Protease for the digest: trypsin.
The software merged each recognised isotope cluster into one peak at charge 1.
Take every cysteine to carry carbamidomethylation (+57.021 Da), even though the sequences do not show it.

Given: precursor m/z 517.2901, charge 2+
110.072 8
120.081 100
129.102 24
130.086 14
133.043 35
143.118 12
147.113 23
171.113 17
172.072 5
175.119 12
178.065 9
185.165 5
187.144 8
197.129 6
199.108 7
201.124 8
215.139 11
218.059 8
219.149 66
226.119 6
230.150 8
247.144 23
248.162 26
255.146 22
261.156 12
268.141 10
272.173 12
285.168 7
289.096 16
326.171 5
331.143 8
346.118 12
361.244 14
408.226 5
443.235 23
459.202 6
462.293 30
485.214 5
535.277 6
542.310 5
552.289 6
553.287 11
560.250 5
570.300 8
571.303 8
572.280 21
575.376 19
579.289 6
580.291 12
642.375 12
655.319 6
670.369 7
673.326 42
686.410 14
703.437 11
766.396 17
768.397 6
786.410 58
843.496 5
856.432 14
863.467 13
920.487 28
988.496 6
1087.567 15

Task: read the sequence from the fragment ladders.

Charge 2+ and m/z 517.2901 put the neutral mass of the precursor at 1032.566 Da.

y ladder, starting at 19.018 for water plus a proton, read from the C-terminus:
y1 147.113: +128.095 = K
y2 248.162: +101.049 = T
y3 361.244: +113.082 = L/I
y4 462.293: +101.049 = T
y5 575.376: +113.083 = L/I
y6 703.437: +128.061 = Q
y7 863.467: +160.030 = C(+57.02)
y8 920.487: +57.020 = G
Delta mass, final y ion to intact peptide (MH+): 113.09 = L/I

Beginning at a proton (1.007), read the b ions from the N-terminus:
b2 171.113: +170.106 = a gap (could be A + V, or G + L/I, in either order)
b3 331.143: +160.030 = C(+57.02)
b4 459.202: +128.059 = Q

The peptide that matches is LGCQITLTK, with a calculated mass of 1032.564 Da. The steps do not tell L from I, so the letters chosen there are not shown by the ladders.

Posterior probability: 99%
Identified fragments:
m/z 133.043: Imm-C(cam)
m/z 462.293: y4
m/z 920.487: y8
m/z 248.162: y2
m/z 129.102: y1-H2O
m/z 147.113: y1
m/z 575.376: y5
m/z 171.113: b2
m/z 361.244: y3
m/z 130.086: y1-NH3
m/z 686.410: y6-NH3
m/z 863.467: y7
m/z 143.118: a2
m/z 346.118: int GCQ
m/z 703.437: y6
m/z 230.150: y2-H2O
m/z 331.143: b3
m/z 459.202: b4
m/z 655.319: b6-H2O